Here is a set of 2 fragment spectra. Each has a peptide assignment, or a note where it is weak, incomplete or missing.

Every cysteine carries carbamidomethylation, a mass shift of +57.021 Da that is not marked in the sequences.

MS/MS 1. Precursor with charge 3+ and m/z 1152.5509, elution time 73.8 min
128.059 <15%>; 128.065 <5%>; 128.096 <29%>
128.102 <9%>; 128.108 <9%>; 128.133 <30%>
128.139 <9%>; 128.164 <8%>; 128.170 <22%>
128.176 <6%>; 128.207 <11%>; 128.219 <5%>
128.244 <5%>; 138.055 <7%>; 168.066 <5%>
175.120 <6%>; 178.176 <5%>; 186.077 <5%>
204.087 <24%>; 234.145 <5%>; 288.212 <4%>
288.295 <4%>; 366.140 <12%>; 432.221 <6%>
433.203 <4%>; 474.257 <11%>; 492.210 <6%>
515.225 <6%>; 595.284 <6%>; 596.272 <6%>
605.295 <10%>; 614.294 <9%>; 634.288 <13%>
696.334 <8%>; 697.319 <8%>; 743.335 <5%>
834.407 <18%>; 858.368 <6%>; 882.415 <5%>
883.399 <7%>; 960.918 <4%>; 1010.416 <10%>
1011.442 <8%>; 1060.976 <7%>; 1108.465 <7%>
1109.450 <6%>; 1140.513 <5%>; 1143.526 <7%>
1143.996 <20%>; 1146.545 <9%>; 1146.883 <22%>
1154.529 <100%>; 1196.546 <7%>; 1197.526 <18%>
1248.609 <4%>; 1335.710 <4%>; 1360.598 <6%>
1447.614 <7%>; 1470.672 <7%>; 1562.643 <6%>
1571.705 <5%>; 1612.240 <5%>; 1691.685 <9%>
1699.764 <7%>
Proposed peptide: KESESCDCLQGFQLTHSLGGGTGSGMGTLLISK, 60%
Matched peaks:
mz,ion
1146.883,precursor-NH3(3+)
1146.545,precursor-H2O(3+)
1060.976,b18(2+)
234.145,y2
960.918,b16(2+)
1335.710,y15

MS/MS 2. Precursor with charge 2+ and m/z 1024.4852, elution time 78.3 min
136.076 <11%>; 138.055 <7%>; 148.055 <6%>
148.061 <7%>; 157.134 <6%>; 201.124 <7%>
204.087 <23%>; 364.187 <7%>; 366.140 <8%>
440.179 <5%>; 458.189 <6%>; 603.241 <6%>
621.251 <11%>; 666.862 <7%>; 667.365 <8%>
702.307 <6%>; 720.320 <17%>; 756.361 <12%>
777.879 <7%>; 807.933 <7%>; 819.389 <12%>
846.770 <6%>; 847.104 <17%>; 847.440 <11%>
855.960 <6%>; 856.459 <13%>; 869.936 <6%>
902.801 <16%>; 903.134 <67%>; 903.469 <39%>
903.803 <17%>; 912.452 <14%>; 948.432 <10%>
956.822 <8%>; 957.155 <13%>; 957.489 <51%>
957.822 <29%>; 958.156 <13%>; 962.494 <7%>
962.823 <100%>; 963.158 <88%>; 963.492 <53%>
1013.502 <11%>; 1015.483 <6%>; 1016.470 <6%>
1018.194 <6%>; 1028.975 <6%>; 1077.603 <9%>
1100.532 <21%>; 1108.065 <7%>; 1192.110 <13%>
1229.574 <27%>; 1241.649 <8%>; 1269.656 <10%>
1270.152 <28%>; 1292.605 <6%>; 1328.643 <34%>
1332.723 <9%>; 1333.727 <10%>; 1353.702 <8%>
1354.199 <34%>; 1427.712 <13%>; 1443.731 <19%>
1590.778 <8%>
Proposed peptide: EAGAEYVVESTGVFTTMEK, 90%
Explained intensity: 22%
Residues the ladder does not order: E1-E5, G12-V13, F14-K19
Matched peaks:
mz,ion
1328.643,y12
1229.574,y11
1100.532,y10
720.320,b7
912.452,y8
1427.712,y13
756.361,y6
819.389,b8
136.076,imm. Y
1013.502,y9
621.251,b6
948.432,b9
1590.778,y14
1015.483,precursor-H2O(2+)
702.307,b7-H2O
603.241,b6-H2O
1292.605,b13
458.189,b5
440.179,b5-H2O

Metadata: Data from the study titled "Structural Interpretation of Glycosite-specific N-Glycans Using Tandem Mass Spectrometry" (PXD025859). Sample details: organism: Mus musculus; material: brain; treatment: sialidase. The protease here was trypsin. Mass spectrometer Orbitrap Fusion Lumos, fragmentation HCD.